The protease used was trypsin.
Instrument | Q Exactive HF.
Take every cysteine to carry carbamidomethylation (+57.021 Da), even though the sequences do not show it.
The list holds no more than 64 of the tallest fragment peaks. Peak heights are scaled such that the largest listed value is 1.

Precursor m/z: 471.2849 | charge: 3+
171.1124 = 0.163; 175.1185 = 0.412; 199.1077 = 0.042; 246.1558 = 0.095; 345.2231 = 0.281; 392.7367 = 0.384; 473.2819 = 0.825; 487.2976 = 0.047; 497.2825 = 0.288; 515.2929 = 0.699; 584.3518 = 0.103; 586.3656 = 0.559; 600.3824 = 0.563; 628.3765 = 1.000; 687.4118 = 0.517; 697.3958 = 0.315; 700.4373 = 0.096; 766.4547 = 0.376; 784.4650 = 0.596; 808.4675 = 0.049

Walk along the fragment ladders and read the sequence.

The precursor is at m/z 471.2849, its charge is 3+, and its neutral mass is 1410.833 Da.

y ladder, starting at 19.018 for water plus a proton, read from the C-terminus:
y1 175.1185: +156.1007 = R
y2 246.1558: +71.0373 = A
y3 345.2231: +99.0673 = V
y4 473.2819: +128.0588 = Q
y5 586.3656: +113.0837 = L/I
y6 687.4118: +101.0462 = T
y7 784.4650: +97.0532 = P
MH+ - last y ion: 627.38 = a gap of unknown composition

b series from the N-terminal end, starting value H+ (1.007):
b? 515.2929: +514.2856 = a gap of unknown composition
b? 628.3765: +113.0836 = L/I

So far the sequence reads [gap 514.2856]LPTLQVAR, with masses in place of the unread parts. L = Leu or Ile.

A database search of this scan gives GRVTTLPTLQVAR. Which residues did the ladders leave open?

Gap 514.2856 -> GRVTT (514.286)
The whole peptide comes to 1410.831 Da, against 1410.833 measured.

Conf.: 99%
Explained peaks:
internal-VA: 171.11
y1: 175.12
internal-PT: 199.11
y2: 246.16
y3: 345.22
y7++: 392.74
y4: 473.28
a5: 487.30
b5-H2O: 497.28
b5: 515.29
y5: 586.37
a6: 600.38
b6: 628.38
y6: 687.41
y7-H2O: 766.45
y7: 784.47
b8-H2O: 808.47